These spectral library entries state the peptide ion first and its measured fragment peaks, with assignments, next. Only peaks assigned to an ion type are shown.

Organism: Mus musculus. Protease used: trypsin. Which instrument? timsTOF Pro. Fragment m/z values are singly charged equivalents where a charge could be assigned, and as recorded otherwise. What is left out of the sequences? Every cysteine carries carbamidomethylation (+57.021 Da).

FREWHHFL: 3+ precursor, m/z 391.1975
257.138 18 HF-CO internal
275.123 26 HH internal
279.170 40 y2
285.136 26 HF internal
287.150 80 b2-NH3
304.176 19 b2
405.221 74 a3
416.192 70 b3-NH3
416.228 49 y3
461.202 13 WHH internal
472.231 24 REW internal
512.755 17 y7++
553.286 40 y4
591.302 60 a4
619.297 66 b4
728.360 599 a5
738.346 18 b5-H2O
756.356 999 b5
865.421 274 a6
893.412 102 b6
1171.573 71 precursor
Confidence: 0.99

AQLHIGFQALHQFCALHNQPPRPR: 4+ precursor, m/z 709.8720
251.148 28 LH internal
422.249 22 a4
450.242 80 b4
501.276 20 y8++
535.330 16 a5
563.326 72 b5
586.629 70 y14+++
622.379 38 y5
767.417 26 b7
966.511 39 b9
1079.602 24 b10
1114.618 16 y9
1216.662 26 b11
1345.685 54 y11
1475.747 22 y12-NH3
1492.755 114 y12
1603.795 47 y13-NH3
1620.815 157 y13
1757.878 155 y14
1942.005 21 y16
2053.044 15 y17-NH3
2070.052 17 y17
2257.103 17 y19-NH3
2274.139 206 y19
2387.228 154 y20
2507.258 42 y21-NH3
2524.285 231 y21
2637.373 89 y22
2836.460 999 precursor
Confidence: 0.99

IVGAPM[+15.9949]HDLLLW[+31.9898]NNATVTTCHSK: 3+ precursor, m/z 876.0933
632.279 42 y5
733.328 130 y6
832.398 74 y7
847.420 51 b15++
933.443 155 y8
950.473 20 b9
989.491 15 b18-NH3++
1004.479 60 y9
1063.553 51 b10
1135.023 19 y19-NH3++
1232.564 28 y11
1394.694 22 b12
1450.628 17 y12
1508.740 24 b13
1563.713 49 y13
1622.792 72 b14
1777.868 21 b16-NH3
1794.882 18 b16
2286.060 88 y19
2397.092 51 y21-NH3
2414.116 151 y21
2626.255 999 precursor
Confidence: 0.85

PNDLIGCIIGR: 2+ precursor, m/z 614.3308
327.127 233 b3
440.214 133 b4
553.298 88 b5
675.358 999 y6
788.444 678 y7
901.527 142 y8
1016.554 353 y9
1130.595 260 y10
Confidence: 0.99